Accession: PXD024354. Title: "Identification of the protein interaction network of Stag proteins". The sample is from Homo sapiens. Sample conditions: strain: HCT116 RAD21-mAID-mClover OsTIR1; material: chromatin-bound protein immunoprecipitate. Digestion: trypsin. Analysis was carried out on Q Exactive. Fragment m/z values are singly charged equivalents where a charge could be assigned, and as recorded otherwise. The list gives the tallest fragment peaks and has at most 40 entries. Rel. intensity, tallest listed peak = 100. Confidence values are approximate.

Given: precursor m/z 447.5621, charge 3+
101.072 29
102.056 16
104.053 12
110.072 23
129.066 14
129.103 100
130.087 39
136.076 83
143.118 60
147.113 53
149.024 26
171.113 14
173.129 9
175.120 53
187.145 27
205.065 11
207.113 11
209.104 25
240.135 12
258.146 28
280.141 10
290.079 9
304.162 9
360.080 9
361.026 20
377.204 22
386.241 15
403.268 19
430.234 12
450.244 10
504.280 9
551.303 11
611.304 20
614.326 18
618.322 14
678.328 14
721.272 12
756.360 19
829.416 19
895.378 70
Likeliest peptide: KSGLQTDYATEK
Estimated confidence: fairly high, 90%
Chemical formula: C57H93N15O22
Calculated monoisotopic mass: 1339.6620 Da
Error: +1.9 ppm
Bond coverage: 4 of 11
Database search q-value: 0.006
Organism: Homo sapiens
Residues the ladder does not order: K1-L4, Q5-D7, Y8-A9, T10-E11
Fragment assignments: 147.113 y1 +K, 377.204 y3 +TE, 611.304 y5 +YA, 386.241 b4, 129.103 y1-18, 130.087 y1-17, 258.146 y2-18, 430.234 y4-18, 101.072 imm. Q, 102.056 imm. E, 136.076 imm. Y